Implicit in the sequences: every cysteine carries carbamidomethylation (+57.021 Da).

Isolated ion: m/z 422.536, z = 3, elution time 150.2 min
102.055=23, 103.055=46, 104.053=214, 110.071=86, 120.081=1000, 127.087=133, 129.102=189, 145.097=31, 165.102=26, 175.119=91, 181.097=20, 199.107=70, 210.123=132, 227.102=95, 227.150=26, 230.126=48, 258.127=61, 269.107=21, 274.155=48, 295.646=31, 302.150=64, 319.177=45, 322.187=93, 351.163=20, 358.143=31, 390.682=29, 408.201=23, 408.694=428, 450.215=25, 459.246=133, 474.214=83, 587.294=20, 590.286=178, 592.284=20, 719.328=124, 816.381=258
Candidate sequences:
* (+43.01)-FKMPEMHFR [secure, 99%]
PTMs: carbamylation on the N-terminus; Bond coverage: 7 of 8; From protein: Neuroblast differentiation-associated protein AHNAK (AHNAK, Q09666); Taxon: Homo sapiens
Marked peaks:
102.055=23 <immonium E>, 103.055=46 <?>, 104.053=214 <immonium M>, 110.071=86 <immonium H>, 120.081=1000 <immonium F>, 127.087=133 <?>, 129.102=189 <?>, 145.097=31 <?>, 165.102=26 <?>, 175.119=91 <y1>, 181.097=20 <?>, 199.107=70 <internal PE-CO>, 210.123=132 <?>, 227.102=95 <internal PE>, 227.150=26 <?>, 230.126=48 <y3++>, 258.127=61 <?>, 269.107=21 <internal MH>, 274.155=48 <?>, 295.646=31 <y4++>, 302.150=64 <b2-NH3>, 319.177=45 <b2>, 322.187=93 <y2>, 351.163=20 <y5-H2O++>, 358.143=31 <internal MPE>, 390.682=29 <?>, 408.201=23 <?>, 408.694=428 <y6++>, 450.215=25 <b3>, 459.246=133 <y3>, 474.214=83 <y7++>, 587.294=20 <?>, 590.286=178 <y4>, 592.284=20 <?>, 719.328=124 <y5>, 816.381=258 <y6>

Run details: Organism(s): Homo sapiens. Experimental condition: strain: LoVo. Proteolytic enzyme: trypsin. Peptides were fragmented with HCD.